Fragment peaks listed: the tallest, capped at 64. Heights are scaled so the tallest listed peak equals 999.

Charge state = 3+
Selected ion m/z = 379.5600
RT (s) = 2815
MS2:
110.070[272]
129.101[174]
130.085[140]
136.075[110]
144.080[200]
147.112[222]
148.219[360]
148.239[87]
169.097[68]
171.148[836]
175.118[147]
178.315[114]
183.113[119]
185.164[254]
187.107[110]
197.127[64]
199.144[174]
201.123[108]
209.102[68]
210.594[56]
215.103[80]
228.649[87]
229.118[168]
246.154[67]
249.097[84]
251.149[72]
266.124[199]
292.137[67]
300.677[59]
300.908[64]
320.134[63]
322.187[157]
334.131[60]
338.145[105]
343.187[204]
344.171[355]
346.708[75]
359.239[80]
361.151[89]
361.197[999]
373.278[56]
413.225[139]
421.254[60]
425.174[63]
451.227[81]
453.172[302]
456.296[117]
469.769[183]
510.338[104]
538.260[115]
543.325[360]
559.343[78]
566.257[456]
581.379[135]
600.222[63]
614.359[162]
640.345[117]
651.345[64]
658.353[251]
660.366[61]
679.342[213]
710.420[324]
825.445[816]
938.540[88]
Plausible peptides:
1. VVLDEAHIIK (99%)
Modifications: none
Theoretical neutral mass: 1135.6601 Da
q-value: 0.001
Observed mass: 1135.658 Da
Explained peaks:
| m/z | ion |
|---|---|
| 171.148 | a2 |
| 825.445 | y7 |
| 710.420 | y6 |
| 453.172 | int(DEAH) |
| 110.070 | immonium H |
| 147.112 | y1 |
| 469.769 | y8^2 |
| 129.101 | y1-H2O |
| 199.144 | b2 |
| 322.187 | int(AHI) |
| 130.085 | y1-NH3 |
| 413.225 | y7^2 |
| 581.379 | y5 |
| 338.145 | int(EAH) |
| 510.338 | y4 |
| 938.540 | y8 |
| 451.227 | int(EAHI) |
| 346.708 | y6-H2O^2 |
| 320.134 | int(EAH-H2O) |
| 373.278 | y3 |

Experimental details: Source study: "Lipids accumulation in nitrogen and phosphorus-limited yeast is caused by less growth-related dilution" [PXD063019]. The study's record names Yarrowia lipolytica and Rhodotorula toruloides. Recorded for this sample: strain: IFO0880; material: cells; method: label-free data-dependent acquisition, Orbitrap Fusion Lumos. For digestion, trypsin was used. Fragmentation = HCD.